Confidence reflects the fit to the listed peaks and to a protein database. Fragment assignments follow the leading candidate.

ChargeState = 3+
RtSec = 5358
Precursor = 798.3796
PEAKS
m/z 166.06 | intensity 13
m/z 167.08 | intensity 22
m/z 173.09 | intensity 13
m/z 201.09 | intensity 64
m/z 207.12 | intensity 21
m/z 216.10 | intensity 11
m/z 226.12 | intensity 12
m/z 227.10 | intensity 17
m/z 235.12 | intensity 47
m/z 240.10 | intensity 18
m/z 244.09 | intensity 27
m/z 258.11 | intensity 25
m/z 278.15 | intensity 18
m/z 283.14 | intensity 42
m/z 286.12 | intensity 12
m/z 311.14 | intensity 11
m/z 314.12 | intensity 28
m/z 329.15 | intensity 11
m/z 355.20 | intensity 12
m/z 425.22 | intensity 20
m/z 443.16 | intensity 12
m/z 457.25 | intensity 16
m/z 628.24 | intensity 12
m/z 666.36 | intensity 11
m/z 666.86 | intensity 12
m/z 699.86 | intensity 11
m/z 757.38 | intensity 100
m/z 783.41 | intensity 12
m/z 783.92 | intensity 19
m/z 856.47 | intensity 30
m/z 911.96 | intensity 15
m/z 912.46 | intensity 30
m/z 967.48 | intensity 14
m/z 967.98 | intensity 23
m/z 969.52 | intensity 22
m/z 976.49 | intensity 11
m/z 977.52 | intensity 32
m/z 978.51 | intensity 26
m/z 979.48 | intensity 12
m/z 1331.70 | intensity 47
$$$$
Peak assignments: y_2 +MK at 278.15; y_3 +F at 425.22; y_9 at 977.52; y_12 +PEK at 1331.70; y_12++ at 666.36; y_14++ +PH at 783.41; y_17++ +GAE at 911.96; b_3 +[Gln->pyro-Glu]-QMA at 314.12; b_4 +E at 443.16; b_6 +QG at 628.24; y_18-NH3++ at 967.48; a_3 at 286.12; int GAE-H2O at 240.10; int GAE at 258.11; int AEQ at 329.15; int PEK at 355.20; y_12++ isotope at 666.86; y_14++ isotope at 783.92; y_17++ isotope at 912.46; y_18-NH3++ isotope at 967.98
Best candidate: [Gln->pyro-Glu]-QMAEQGAEPHPEKPAELAAFMK
ID confidence: probable, 90%
Molecular formula: C105H161N27O33S2
Calculated monoisotopic mass: 2392.1192 Da
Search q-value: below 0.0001
Protein match: Extra-cytoplasmic Solute Receptor (bug, Q1LH33)
Measured neutral mass: 2392.117 Da

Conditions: Sample source (organism): Cupriavidus metallidurans CH34. The sample: medium: Tris-buffered mineral salt medium with sodium gluconate. Proteins were digested with trypsin. The mass spectrometer used was Orbitrap Exploris 480, with HCD as the fragmentation method.